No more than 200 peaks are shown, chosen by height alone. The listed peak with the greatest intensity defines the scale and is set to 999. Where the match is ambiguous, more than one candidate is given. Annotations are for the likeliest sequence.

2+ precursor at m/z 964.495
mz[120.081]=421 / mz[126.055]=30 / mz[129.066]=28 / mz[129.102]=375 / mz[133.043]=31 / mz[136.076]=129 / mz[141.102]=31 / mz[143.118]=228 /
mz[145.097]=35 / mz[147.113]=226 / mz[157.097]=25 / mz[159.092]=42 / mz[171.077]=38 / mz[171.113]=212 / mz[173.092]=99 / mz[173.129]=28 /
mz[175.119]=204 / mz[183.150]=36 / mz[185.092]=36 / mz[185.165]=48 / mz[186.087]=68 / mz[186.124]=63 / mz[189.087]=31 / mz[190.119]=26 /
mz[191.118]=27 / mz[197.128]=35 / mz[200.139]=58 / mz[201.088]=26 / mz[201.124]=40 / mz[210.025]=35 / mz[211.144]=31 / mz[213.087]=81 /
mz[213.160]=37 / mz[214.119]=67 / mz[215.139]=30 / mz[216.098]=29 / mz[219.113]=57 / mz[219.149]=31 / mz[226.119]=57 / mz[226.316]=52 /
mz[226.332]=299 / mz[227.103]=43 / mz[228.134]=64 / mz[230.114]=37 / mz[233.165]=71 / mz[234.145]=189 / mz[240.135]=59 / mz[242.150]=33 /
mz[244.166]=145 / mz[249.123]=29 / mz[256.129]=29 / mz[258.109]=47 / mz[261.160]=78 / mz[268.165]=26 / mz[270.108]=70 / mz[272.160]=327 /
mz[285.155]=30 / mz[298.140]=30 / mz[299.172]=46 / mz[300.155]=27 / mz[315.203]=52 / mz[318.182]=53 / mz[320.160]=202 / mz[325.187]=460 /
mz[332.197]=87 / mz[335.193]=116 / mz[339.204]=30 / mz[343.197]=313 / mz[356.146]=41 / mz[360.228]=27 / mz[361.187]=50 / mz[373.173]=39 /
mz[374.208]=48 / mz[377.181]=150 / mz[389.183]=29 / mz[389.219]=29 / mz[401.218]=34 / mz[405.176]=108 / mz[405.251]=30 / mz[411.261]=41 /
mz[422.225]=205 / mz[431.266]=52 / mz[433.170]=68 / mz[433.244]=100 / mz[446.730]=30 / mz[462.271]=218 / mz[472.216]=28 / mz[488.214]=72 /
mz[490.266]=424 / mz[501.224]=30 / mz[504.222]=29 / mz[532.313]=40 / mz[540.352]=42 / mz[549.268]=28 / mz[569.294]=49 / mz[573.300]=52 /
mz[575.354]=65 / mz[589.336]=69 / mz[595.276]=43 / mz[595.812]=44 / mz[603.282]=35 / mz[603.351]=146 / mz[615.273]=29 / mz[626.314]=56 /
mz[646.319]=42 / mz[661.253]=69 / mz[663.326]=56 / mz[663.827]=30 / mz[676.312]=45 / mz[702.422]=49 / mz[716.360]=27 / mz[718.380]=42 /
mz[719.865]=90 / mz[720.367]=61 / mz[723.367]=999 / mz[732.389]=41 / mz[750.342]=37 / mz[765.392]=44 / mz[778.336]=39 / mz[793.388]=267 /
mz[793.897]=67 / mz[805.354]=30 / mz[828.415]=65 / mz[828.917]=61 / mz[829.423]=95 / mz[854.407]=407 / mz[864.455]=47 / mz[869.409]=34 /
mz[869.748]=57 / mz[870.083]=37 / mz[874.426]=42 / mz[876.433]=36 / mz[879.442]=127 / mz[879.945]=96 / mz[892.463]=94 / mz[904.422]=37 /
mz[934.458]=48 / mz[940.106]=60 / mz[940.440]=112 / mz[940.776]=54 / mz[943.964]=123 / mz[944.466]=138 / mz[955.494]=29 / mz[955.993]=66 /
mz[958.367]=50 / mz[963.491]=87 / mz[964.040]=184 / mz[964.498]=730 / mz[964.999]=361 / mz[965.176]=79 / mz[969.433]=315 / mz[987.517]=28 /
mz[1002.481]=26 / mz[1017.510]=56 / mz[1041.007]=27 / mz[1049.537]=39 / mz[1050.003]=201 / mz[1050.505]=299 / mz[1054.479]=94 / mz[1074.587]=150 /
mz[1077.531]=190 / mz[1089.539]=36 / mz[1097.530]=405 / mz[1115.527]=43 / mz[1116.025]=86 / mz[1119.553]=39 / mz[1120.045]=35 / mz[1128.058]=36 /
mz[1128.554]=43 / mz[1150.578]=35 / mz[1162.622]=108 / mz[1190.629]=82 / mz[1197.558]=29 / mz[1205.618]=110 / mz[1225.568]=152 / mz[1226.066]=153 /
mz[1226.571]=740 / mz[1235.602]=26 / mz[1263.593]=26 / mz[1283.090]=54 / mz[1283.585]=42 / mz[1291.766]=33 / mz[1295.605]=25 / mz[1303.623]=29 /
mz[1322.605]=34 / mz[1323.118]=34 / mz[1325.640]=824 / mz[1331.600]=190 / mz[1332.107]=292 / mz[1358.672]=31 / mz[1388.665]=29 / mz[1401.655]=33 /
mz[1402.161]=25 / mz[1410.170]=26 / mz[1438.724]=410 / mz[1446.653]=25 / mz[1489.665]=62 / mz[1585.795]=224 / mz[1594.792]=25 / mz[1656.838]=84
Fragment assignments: 147.113 y1, 234.145 y2, 335.193 y3, 422.225 y4, 569.294 y5, 626.314 y6, 723.367 y7, 854.407 y8, 969.433 y9, 1097.530 y10, 549.268 y10^2, 1226.571 y11, 1325.640 y12, 663.326 y12^2, 1438.724 y13, 719.865 y13^2, 1585.795 y14, 1656.838 y15, 879.442 y16^2, 171.113 b2, 272.160 b3, 343.197 b4, 490.266 b5, 603.351 b6, 702.422 b7, 1074.587 b10, 1205.618 b11, 129.102 y1-H2O, 325.187 b4-H2O, 143.118 a2, 244.166 a3, 315.203 a4, 462.271 a5, 575.354 a6, 955.494 parent-H2O^2, 964.498 parent^2, 145.097 TA-CO internal, 171.077 ST-H2O internal, 173.092 TA internal, 185.165 IV-CO internal, 189.087 ST internal, 191.118 AF-CO internal, 197.128 IT-H2O internal, 213.160 IV internal, 215.139 IT internal, 219.113 AF internal, 233.165 FI-CO internal, 261.160 FI internal, 320.160 TAF internal, 332.197 AFI internal, 360.228 FIV internal, 373.173 EKD internal, 389.183 PGFS internal, 431.266 AFIV internal, 433.244 ITAF internal, 120.081 immonium F, 663.827 y12^2 isotope, 720.367 y13^2 isotope, 879.945 y16^2 isotope, 964.999 parent^2 isotope
Sequence: GITAFIVEKDMPGFSTSK
Estimated probability: 99%
Theoretical neutral mass: 1926.9761 Da
Intensity explained: 58%
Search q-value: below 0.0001
Protein: Isovaleryl-CoA dehydrogenase, mitochondrial (Ivd, P12007)

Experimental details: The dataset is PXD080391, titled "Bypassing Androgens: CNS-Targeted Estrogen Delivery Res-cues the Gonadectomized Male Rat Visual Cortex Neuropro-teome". The sample comes from Rattus norvegicus. Enzyme: trypsin. The mass spectrometer used for acquisition was Orbitrap Exploris 480.